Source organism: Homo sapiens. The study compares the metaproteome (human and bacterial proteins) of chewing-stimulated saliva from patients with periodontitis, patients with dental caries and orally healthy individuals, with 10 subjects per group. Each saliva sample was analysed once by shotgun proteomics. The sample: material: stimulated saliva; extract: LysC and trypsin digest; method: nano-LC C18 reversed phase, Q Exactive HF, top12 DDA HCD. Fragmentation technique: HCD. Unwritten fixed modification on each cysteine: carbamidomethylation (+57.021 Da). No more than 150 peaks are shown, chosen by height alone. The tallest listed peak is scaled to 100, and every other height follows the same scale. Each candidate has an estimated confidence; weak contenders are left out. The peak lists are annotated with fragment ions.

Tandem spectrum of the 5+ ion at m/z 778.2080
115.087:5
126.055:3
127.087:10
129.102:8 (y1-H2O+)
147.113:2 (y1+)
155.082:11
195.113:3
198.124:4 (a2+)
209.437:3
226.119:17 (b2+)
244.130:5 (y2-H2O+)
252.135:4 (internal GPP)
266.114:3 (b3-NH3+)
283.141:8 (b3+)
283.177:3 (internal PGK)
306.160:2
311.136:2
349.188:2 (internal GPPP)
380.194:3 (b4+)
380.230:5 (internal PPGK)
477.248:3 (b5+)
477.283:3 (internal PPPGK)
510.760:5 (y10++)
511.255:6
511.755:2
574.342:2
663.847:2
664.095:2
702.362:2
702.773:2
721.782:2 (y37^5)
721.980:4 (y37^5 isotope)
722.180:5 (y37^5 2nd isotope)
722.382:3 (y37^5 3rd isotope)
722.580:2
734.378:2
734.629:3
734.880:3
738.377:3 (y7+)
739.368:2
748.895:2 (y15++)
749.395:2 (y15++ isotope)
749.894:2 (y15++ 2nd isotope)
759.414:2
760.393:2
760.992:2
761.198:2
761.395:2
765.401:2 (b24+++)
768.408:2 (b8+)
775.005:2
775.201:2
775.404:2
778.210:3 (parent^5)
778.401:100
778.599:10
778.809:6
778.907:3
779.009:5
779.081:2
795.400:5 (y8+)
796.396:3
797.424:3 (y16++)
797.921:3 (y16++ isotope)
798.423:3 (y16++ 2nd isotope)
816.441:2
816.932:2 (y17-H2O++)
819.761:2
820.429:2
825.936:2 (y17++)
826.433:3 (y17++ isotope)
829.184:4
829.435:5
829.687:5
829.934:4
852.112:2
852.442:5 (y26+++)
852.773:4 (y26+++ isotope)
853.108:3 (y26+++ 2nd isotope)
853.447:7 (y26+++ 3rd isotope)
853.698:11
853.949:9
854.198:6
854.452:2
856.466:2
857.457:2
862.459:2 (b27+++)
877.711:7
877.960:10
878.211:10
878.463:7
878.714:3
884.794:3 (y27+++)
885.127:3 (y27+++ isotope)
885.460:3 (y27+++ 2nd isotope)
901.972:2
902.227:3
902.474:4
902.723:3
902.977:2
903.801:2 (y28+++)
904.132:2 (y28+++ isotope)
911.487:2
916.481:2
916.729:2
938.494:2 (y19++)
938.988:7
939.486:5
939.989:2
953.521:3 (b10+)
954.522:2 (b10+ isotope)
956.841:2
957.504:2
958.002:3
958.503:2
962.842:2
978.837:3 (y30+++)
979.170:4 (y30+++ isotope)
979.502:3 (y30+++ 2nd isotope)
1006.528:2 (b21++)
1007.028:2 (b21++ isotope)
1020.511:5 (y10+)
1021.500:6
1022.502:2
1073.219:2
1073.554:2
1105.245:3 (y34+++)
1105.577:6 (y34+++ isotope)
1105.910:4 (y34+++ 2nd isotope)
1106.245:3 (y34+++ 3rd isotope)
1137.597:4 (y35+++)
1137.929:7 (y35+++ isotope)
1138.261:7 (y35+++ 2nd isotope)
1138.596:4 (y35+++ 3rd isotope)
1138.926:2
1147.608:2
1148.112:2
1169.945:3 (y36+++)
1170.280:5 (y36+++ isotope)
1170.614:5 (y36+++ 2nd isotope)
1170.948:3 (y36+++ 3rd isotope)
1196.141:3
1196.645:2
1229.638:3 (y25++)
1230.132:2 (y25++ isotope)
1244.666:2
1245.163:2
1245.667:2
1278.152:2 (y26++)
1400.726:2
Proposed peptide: PQGPPPPPGKPQGPPPQGGN(deam)KPQGPPPPGKPQGPPPQGDK [0.45] or PQGPPPPPGKPQGPPPQGGNKPQ(deam)GPPPPGKPQGPPPQGDK [0.20] or PQGPPPPPGKPQGPPPQ(deam)GGNKPQGPPPPGKPQGPPPQGDK [0.15] or PQGPPPPPGKPQGPPPQGGNKPQGPPPPGKPQ(deam)GPPPQGDK [0.15]